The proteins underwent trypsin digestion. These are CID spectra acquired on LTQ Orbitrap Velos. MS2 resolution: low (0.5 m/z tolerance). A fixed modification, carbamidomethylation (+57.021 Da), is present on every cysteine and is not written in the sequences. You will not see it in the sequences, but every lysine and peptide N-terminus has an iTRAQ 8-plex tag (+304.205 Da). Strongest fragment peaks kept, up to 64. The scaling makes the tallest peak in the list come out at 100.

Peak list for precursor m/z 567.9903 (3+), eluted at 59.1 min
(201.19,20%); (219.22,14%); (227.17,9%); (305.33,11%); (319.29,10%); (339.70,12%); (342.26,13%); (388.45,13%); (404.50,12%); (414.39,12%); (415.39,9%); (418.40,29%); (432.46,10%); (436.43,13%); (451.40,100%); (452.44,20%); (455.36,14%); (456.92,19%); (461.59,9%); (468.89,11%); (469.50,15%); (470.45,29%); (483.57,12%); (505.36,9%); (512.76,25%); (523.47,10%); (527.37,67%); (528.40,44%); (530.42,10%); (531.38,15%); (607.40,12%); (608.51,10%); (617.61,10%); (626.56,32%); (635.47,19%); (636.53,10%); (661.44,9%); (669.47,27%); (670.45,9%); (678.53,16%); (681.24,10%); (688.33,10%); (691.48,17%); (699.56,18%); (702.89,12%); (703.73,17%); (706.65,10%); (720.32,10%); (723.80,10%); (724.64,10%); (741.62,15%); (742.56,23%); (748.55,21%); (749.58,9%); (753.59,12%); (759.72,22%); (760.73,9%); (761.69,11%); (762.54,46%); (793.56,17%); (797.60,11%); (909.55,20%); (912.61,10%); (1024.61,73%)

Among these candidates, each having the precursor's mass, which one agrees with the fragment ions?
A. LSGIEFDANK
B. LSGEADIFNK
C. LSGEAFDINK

Answer: C
Matches (b and y ions) = 4 for A, 6 for B and 11 for C.

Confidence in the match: 99%
Assigned peaks: 451.40 [y1], 1024.61 [b7], 762.54 [b5], 626.56 [b9(2+)], 418.40 [b1], 512.76 [b7(2+)], 909.55 [b6], 452.44 [y1 13C], 691.48 [b4], 793.56 [y4], 678.53 [y3], 455.36 [b6(2+)], 505.36 [b2]